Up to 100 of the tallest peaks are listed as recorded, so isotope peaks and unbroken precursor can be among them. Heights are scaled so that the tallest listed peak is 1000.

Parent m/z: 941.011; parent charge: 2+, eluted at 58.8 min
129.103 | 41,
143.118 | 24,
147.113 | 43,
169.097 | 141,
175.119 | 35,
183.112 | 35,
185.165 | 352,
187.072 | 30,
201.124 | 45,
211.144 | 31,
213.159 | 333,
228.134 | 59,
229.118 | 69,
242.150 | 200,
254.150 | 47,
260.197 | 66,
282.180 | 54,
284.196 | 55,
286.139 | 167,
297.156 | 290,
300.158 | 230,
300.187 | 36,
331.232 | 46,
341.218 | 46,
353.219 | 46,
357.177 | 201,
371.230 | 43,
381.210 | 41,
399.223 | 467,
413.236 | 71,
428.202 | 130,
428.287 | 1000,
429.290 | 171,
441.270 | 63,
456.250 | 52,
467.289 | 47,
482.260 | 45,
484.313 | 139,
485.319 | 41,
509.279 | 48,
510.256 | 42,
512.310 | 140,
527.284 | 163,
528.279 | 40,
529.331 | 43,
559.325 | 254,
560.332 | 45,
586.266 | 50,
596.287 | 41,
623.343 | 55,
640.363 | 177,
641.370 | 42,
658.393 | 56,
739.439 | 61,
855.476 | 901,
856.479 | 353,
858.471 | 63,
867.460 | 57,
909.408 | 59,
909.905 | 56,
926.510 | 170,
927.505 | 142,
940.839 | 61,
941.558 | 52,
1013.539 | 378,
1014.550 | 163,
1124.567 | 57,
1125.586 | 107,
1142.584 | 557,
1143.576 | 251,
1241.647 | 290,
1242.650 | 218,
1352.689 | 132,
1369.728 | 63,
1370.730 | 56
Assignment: LVADLQVESAPAQMPALK
How sure: 0.99
Other contenders: none
Calculated monoisotopic mass: 1880.0077 Da
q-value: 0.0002
Species: Mycobacterium tuberculosis
Precursor neutral mass: 1880.007 Da
Stretches of unproven order: L1-V2, P11-Q13
Assigned peaks: 129.103 (y1-H2O); 147.113 (y1); 169.097 (internal AP); 185.165 (a2); 187.072 (internal AD); 201.124 (internal DL-CO); 213.159 (b2); 228.134 (internal QV); 229.118 (internal DL); 242.150 (internal LQ); 260.197 (y2); 282.180 (internal PAL); 284.196 (b3); 286.139 (internal VAD); 297.156 (internal PAQ); 300.158 (internal ADL); 331.232 (y3); 341.218 (internal LQV); 357.177 (internal DLQ); 371.230 (a4); 381.210 (b4-H2O); 399.223 (b4); 428.287 (y4); 429.290 (y4+i); 456.250 (internal DLQV); 484.313 (a5); 485.319 (a5+i); 512.310 (b5); 559.325 (y5); 560.332 (y5+i); 596.287 (internal PAQMPA); 623.343 (b6-NH3); 640.363 (b6); 641.370 (b6+i); 739.439 (b7); 855.476 (y8); 856.479 (y8+i); 926.510 (y9); 927.505 (y9+i); 1013.539 (y10); 1014.550 (y10+i); 1124.567 (y11-H2O); 1142.584 (y11); 1143.576 (y11+i); 1241.647 (y12); 1242.650 (y12+i); 1352.689 (y13-NH3); 1369.728 (y13); 1370.730 (y13+i)

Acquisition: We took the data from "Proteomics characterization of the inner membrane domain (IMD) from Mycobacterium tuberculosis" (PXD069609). Source organism: Mycobacterium tuberculosis TBR27. Sample conditions: material: inner membrane domain fraction; medium: Middlebrook 7H9 with OADC. Digestion: trypsin. Run on Q Exactive.